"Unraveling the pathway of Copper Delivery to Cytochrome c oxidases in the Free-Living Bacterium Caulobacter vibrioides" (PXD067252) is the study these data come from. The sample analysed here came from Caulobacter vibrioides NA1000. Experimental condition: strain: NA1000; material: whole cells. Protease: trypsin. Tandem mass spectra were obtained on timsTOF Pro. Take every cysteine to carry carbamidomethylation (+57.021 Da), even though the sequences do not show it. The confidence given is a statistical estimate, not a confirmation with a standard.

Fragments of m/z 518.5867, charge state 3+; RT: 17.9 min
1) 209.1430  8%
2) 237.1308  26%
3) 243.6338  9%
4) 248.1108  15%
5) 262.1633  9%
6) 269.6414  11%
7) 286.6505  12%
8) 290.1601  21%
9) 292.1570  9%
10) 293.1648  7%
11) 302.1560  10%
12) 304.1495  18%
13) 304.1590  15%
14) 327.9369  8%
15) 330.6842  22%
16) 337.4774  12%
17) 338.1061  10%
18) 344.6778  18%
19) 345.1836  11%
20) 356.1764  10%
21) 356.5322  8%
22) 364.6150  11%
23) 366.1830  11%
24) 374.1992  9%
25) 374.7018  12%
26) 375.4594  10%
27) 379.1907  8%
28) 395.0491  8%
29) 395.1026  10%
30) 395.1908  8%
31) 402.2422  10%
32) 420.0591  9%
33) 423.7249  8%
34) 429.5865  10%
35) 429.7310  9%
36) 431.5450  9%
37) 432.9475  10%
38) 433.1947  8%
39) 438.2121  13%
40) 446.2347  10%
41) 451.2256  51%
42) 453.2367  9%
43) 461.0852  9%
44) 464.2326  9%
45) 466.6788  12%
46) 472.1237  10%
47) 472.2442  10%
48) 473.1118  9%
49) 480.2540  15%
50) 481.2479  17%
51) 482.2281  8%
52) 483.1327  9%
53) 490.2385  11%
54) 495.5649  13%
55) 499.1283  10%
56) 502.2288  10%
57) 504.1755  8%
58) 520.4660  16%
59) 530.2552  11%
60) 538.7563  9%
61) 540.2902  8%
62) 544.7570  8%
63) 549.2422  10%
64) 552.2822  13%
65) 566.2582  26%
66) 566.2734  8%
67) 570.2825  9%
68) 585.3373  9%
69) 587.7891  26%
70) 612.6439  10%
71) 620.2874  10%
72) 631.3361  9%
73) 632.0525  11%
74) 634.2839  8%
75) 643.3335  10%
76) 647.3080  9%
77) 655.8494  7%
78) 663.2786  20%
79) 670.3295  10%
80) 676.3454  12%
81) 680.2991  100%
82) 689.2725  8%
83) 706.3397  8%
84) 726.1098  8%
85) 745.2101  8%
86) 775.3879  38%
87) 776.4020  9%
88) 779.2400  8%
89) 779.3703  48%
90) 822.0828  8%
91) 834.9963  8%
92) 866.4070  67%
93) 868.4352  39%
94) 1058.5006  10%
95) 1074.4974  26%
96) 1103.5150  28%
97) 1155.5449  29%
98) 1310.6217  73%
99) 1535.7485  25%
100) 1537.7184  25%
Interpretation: DKHVAHSVNDFER
ID confidence: secure, 99%
Modified residues: none; Elemental formula: C66H100N22O22; Explained intensity: 40%; Backbone bonds with an ion: 9 of 12; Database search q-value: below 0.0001; Protein match: Uncharacterized protein (CCNA_02377, A0A0H3CAB0); Organism: Caulobacter vibrioides; Precursor neutral mass: 1552.738 Da
Labelled peaks: y2 = 304.1590, b6 2+ = 344.6778, b7-H2O 2+ = 379.1907, int. HSVN = 438.2121, y3 = 451.2256, b4 = 480.2540, y8 2+ = 502.2288, y4 = 566.2582, y11-NH3 2+ = 647.3080, y5-NH3 = 663.2786, b6-H2O = 670.3295, y5 = 680.2991, b7 = 775.3879, y6 = 779.3703, y7 = 866.4070, y9 = 1074.4974, b10 = 1103.5150, y10-H2O = 1155.5449, y11 = 1310.6217